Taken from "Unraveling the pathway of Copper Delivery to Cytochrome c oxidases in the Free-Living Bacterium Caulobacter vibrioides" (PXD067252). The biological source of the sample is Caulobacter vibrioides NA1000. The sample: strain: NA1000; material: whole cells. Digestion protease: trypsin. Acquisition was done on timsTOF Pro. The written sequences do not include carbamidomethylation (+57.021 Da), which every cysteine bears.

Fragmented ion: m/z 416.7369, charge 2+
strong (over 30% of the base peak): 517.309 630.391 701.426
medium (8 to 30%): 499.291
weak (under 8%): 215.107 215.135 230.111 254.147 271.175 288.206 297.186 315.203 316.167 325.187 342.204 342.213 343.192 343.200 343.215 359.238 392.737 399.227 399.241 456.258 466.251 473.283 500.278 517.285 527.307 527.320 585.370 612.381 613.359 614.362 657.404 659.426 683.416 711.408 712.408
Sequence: MAITGAIR
Assignment confidence: confident
Other contenders: none found
Mods: none
Formula: C35H65N11O10S
Calculated mass: 831.4637 Da
Mass error: -5.3 ppm
Bond coverage: 5 of 7
Organism: Caulobacter vibrioides
Measured neutral mass: 831.459 Da
Annotation: 517.309 (y5) | 630.391 (y6) | 701.426 (y7) | 499.291 (y5-H2O) | 612.381 (y6-H2O) | 271.175 (y2-NH3) | 500.278 (y5-NH3) | 288.206 (y2) | 230.111 (int TGA) | 359.238 (y3) | 316.167 (b3) | 342.213 (y3-NH3) | 683.416 (y7-H2O) | 613.359 (y6-NH3)